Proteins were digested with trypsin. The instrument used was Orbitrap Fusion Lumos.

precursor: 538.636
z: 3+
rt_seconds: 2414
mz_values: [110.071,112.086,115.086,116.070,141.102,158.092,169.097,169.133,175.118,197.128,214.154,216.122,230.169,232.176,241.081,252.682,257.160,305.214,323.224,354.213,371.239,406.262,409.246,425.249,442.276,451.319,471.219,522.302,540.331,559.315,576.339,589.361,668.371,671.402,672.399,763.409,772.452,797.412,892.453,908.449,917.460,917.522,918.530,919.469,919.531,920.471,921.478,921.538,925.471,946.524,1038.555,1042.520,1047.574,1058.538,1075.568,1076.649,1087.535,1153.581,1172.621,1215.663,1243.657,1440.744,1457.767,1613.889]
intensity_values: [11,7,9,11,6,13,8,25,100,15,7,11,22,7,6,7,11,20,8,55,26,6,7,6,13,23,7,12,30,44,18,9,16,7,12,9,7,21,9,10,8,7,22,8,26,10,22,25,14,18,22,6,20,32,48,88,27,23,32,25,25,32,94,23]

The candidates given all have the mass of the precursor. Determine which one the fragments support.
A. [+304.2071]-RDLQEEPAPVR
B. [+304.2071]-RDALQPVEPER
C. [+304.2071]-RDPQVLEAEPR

A. Matched b and y ions stand at 14 for A, 4 for B and 4 for C.

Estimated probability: 99%
Fragment matches: 175.118 y1; 354.213 y3-NH3; 1075.568 b6; 559.315 b2-NH3; 1172.621 b7; 1058.538 b6-NH3; 371.239 y3; 1215.663 a8; 1243.657 b8; 169.133 int PV-CO; 1153.581 y10; 1613.889 parent; 918.530 a5; 1038.555 y9; 797.412 y7; 1047.574 a6; 305.214 cleaved tag; 576.339 b2; 946.524 b5; 668.371 y6; 197.128 int PV; 925.471 y8; 442.276 y4; 158.092 y1-NH3; 522.302 y5-NH3; 672.399 b3-NH3; 257.160 y2-NH3; 908.449 y8-NH3; 169.097 int PA; 112.086 imm R-NH3; 409.246 b4 2+; 425.249 y4-NH3; 141.102 int PA-CO